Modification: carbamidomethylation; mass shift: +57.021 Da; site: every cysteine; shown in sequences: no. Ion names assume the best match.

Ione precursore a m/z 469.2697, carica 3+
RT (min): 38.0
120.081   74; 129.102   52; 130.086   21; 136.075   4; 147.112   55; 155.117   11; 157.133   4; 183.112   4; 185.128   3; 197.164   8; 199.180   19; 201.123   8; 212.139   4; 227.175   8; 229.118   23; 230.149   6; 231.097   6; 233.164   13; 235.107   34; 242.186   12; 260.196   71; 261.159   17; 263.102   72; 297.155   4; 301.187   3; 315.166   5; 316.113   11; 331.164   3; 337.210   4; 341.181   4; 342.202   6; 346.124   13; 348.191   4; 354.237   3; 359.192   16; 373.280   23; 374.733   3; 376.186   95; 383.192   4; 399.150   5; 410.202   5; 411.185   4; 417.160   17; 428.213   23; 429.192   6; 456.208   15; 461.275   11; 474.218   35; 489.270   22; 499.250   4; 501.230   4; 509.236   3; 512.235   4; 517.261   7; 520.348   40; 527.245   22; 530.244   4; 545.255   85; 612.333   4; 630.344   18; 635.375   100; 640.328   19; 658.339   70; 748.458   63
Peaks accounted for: 147.112: y(1) +K | 260.196: y(2) +L | 373.280: y(3) +L | 520.348: y(4) +F | 635.375: y(5) +D | 748.458: y(6) +I | 374.733: y(6)²⁺ | 230.149: b(2) +KT | 359.192: b(3) +E | 474.218: b(4) +D | 545.255: b(5) +A | 658.339: b(6) +L | 517.261: b(9)²⁺ +IDF | 630.344: b(11)²⁺ +LL | 129.102: y(1)-H2O | 130.086: y(1)-NH3 | 242.186: y(2)-H2O | 212.139: b(2)-H2O | 341.181: b(3)-H2O | 456.208: b(4)-H2O | 527.245: b(5)-H2O | 640.328: b(6)-H2O | 157.133: AL-CO internal | 185.128: AL internal | 199.180: LI-CO internal | 201.123: ID-CO internal | 227.175: LI internal | 229.118: ID internal | 231.097: TE internal | 233.164: FL-CO internal | 235.107: DF-CO internal | 261.159: FL internal | 263.102: DF internal | 316.113: EDA internal | 342.202: LID internal | 346.124: TED internal | 376.186: IDF internal | 417.160: TEDA internal | 489.270: LIDF internal | 120.081: F immonium
Best candidate: KTEDALIDFLLK, confident, 99%
Calculated monoisotopic mass: 1404.7864 Da
Error: +0.6 ppm
Matched intensity: 90%
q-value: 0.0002
Organism: Acetivibrio thermocellus
Measured neutral mass: 1404.787 Da
Stretches of unproven order: K1-T2

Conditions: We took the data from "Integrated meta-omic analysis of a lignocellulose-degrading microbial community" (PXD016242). Sample details: organism: SEM1b microbial consortium (Ruminiclostridium thermocellum, Coprothermobacter proteolyticus, Methanothermobacter thermautotrophicus and others); material: cells from culture; medium: spruce cellulose medium; time: 18 h. Enzyme: trypsin. Instrument: Q Exactive; fragmentation: HCD.